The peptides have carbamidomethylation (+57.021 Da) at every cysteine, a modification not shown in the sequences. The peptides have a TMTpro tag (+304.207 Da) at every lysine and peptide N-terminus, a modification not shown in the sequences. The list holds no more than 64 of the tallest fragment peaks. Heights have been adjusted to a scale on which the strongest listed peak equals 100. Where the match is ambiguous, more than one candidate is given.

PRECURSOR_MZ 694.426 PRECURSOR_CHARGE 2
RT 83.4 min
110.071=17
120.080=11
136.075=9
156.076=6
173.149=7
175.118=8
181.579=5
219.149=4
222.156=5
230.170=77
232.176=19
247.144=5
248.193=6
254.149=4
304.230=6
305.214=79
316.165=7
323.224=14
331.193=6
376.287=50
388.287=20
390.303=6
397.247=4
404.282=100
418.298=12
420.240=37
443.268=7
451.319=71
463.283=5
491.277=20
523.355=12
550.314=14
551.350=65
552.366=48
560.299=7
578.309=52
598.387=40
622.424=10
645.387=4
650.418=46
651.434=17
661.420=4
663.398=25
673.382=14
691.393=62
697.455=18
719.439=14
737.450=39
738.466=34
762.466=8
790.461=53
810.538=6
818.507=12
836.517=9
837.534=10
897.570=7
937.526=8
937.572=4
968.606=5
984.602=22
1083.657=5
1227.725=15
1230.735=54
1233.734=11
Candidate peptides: {"DASLVFK": 0.99}
Modified residues: only the fixed ones; Molecular formula: C52[13C]14H108N10[15N]4O17; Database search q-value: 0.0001; Neutral mass: 1386.837 Da; Residues whose order the peaks leave open: none
Fragment annotation: 120.080 [Imm-F], 305.214 [whole tag], 420.240 [b1+], 451.319 [y1+], 463.283 [a2+], 491.277 [b2+], 550.314 [a3+], 560.299 [b3-H2O+], 578.309 [b3+], 598.387 [y2+], 663.398 [a4+], 673.382 [b4-H2O+], 691.393 [b4+], 697.455 [y3+], 762.466 [a5+], 790.461 [b5+], 810.538 [y4+], 897.570 [y5+], 937.526 [b6+], 968.606 [y6+]

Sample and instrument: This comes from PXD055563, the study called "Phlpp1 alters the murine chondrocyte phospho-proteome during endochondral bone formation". The sample analysed here came from Mus musculus. Sample details: material: chondrocytes; extract: total protein (unenriched); fraction: 11. For digestion, trypsin was used. Measurements were performed with Orbitrap Fusion Lumos as the instrument.